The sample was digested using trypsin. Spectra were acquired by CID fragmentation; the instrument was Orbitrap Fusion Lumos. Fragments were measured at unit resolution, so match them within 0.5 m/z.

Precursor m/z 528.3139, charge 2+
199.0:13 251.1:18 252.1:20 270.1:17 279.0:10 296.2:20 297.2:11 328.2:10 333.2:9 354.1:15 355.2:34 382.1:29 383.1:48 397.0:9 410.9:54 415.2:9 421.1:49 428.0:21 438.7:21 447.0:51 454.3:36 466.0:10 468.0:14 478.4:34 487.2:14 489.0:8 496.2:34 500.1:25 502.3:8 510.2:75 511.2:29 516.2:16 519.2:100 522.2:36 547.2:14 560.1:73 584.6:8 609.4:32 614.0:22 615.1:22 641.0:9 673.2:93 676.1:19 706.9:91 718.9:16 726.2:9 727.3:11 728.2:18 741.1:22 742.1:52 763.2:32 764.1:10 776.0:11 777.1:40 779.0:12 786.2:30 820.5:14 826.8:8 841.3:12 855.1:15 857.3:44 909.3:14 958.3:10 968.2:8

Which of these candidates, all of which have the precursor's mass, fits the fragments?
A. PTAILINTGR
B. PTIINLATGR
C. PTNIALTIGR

The answer is PTAILINTGR, option A.

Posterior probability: 99%
Peak identities: 519.2 = precursor-H2O++, 673.2 = y6, 560.1 = y5, 447.0 = y4, 383.1 = b4, 857.3 = y8, 496.2 = b5, 609.4 = b6, 786.2 = y7, 252.1 = b3-H2O, 270.1 = b3, 199.0 = b2, 958.3 = y9, 333.2 = y3